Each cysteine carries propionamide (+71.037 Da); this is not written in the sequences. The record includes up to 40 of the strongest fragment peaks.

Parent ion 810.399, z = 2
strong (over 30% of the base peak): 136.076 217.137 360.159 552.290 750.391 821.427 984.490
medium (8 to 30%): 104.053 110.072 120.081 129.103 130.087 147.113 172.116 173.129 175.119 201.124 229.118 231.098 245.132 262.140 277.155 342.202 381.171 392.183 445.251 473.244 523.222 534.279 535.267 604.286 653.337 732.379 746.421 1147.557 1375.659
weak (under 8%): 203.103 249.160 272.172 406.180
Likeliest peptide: MIDLYYAPTPNGHK
Conf.: 99%
Runners-up: none
Theoretical neutral mass: 1618.7814 Da | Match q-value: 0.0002 | Precursor neutral mass: 1618.783 Da | Residues whose order the peaks leave open: M1-I2, P10-H13
Peak annotations: y1 147.113, y5 552.290, y6 653.337, y7 750.391, y8 821.427, y9 984.490, y10 1147.557, y12 1375.659, b2 245.132, b3 360.159, b4 473.244, y1-H2O 129.103, y1-NH3 130.087, y5-NH3 535.267, y7-H2O 732.379, a2 217.137, a4 445.251, int. ID-CO 201.124, int. ID 229.118, int. LY-CO 249.160, int. LY 277.155, int. IDL 342.202, int. DLY 392.183, int. PTPNGH 604.286, immonium M 104.053, immonium H 110.072, immonium Y 136.076

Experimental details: Peptides were produced with trypsin as the protease. The data come from Q Exactive.